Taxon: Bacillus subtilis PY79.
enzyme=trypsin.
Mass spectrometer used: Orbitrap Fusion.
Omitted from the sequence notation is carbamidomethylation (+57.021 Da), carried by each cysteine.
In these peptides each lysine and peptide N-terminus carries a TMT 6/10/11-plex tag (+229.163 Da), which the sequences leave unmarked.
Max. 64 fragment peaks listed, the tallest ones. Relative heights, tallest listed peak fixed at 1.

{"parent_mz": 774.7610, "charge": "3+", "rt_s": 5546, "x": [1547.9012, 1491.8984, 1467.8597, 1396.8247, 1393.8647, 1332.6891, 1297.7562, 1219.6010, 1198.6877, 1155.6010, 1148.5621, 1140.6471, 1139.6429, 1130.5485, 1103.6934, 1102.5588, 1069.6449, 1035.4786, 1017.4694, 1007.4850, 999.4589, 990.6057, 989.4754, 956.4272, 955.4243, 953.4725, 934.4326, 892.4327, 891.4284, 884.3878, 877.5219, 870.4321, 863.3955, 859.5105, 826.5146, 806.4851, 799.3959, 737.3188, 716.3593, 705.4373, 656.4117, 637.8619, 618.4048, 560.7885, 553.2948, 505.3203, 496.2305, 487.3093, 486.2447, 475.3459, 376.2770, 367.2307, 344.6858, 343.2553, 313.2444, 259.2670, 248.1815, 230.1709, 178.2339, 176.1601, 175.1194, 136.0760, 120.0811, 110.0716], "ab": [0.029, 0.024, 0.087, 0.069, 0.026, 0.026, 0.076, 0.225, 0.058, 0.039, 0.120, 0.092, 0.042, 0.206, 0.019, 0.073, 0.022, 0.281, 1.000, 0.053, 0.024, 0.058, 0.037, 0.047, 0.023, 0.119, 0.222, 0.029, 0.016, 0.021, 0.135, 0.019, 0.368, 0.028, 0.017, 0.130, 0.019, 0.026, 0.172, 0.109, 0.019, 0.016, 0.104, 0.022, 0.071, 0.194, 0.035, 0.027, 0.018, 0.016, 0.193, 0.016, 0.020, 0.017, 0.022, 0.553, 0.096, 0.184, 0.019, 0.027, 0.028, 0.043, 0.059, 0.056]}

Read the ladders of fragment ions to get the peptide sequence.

The uncharged mass of the precursor at m/z 774.7610 (3+) is 2321.261 Da.

y ions, from the C-terminus, starting at water plus a proton (19.018):
y1 376.2770: +357.2592 = K(+229.16)
y2 505.3203: +129.0433 = E
y3 618.4048: +113.0845 = L/I
y4 705.4373: +87.0325 = S
y5 806.4851: +101.0478 = T
y6 877.5219: +71.0368 = A
y7 990.6057: +113.0838 = L/I
y8 1103.6934: +113.0877 = L/I
Last y -> MH+ (whole peptide): 1218.58 = a stretch that the mass alone does not identify

b series | from N-terminus | start H+ (1.007):
b1 367.2307: +366.2234 = H with the terminal +229.16
b 553.2948: +186.0641 = a gap that fits W, or A + D, or E + G (order open)
b 716.3593: +163.0645 = Y
b 863.3955: +147.0362 = M(+15.99)
b 934.4326: +71.0371 = A
b 1035.4786: +101.0460 = T
b 1148.5621: +113.0835 = L/I
b 1219.6010: +71.0389 = A
b 1332.6891: +113.0881 = L/I

Combined: H[186.0641 Da]YM[Oxidation]ATLALLATSLEK. These steps give only the mass of each gap. Leu and Ile weigh the same, so both are written L.

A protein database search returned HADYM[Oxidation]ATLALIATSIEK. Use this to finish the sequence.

AD accounts for the 186.0641 gap (calc. 186.064).
Whole peptide: calculated 2321.271 Da, measured 2321.261.

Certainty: 0.99
Explained peaks: 376.2770 is y1 | 505.3203 is y2 | 618.4048 is y3 | 705.4373 is y4 | 806.4851 is y5 | 877.5219 is y6 | 990.6057 is y7 | 1103.6934 is y8 | 367.2307 is b1 | 553.2948 is b3 | 716.3593 is b4 | 863.3955 is b5 | 934.4326 is b6 | 1035.4786 is b7 | 1148.5621 is b8 | 1219.6010 is b9 | 1332.6891 is b10 | 487.3093 is y2-H2O | 859.5105 is y6-H2O | 799.3959 is b5-CH4SO | 870.4321 is b6-CH4SO | 1017.4694 is b7-H2O | 1130.5485 is b8-H2O | 1155.6010 is b9-CH4SO | 1007.4850 is a7 | 110.0716 is immonium H | 136.0760 is immonium Y | 230.1709 is tag ion